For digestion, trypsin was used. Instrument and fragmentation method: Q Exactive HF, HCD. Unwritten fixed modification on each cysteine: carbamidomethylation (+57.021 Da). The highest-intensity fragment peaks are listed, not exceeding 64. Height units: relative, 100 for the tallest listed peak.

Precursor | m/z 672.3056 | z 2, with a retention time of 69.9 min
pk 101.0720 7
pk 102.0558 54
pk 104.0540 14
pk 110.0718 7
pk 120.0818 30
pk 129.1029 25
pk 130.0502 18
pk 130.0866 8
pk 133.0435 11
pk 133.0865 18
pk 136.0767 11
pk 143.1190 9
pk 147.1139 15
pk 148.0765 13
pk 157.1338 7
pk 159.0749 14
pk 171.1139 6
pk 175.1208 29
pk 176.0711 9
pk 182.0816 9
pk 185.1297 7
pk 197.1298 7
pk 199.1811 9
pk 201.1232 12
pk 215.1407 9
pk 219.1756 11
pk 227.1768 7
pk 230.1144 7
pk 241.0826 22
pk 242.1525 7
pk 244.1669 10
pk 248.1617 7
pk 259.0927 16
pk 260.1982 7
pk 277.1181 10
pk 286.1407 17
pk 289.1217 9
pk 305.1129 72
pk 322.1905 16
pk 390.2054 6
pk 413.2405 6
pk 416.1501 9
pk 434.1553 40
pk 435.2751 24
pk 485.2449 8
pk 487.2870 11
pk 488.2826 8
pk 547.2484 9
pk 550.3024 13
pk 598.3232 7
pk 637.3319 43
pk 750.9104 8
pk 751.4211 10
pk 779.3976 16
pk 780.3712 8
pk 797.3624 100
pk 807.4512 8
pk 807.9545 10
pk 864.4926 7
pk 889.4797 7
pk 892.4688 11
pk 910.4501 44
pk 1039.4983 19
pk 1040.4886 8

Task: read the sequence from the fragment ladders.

Precursor at m/z 672.3056 and 2+, hence neutral mass 1342.597 Da.

Start at 19.018 (water plus a proton) and follow the y series from the C-terminus:
y1 175.1208: +156.1030 = R
y2 322.1905: +147.0697 = F
y3 435.2751: +113.0846 = L/I
y4 550.3024: +115.0273 = D
y5 637.3319: +87.0295 = S
y6 797.3624: +160.0305 = C(+57.02)
y7 910.4501: +113.0877 = L/I
y8 1039.4983: +129.0482 = E
Mass difference, last y ion to MH+: 304.11 = a gap of unknown composition

Starting from a proton (1.007), the b series reads from the N-terminus:
b1 176.0711: +175.0638 = F with the terminal +27.99
b2 305.1129: +129.0418 = E
b3 434.1553: +129.0424 = E
b4 547.2484: +113.0931 = L/I

The peptide comes out as [Formyl]-FEELCSDLFR, calculated mass 1342.586 Da. Telling L from I takes more than these masses.

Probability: 0.90
Peak identities:
y1	175.1208
y2	322.1905
y3	435.2751
y4	550.3024
y5	637.3319
y6	797.3624
y7	910.4501
y8	1039.4983
b1	176.0711
b2	305.1129
b3	434.1553
b4	547.2484
b3-H2O	416.1501
a1	148.0765
a2	277.1181
internal EE-H2O	241.0826
internal EE	259.0927
imm. E	102.0558
imm. F	120.0818
imm. C(cam)	133.0435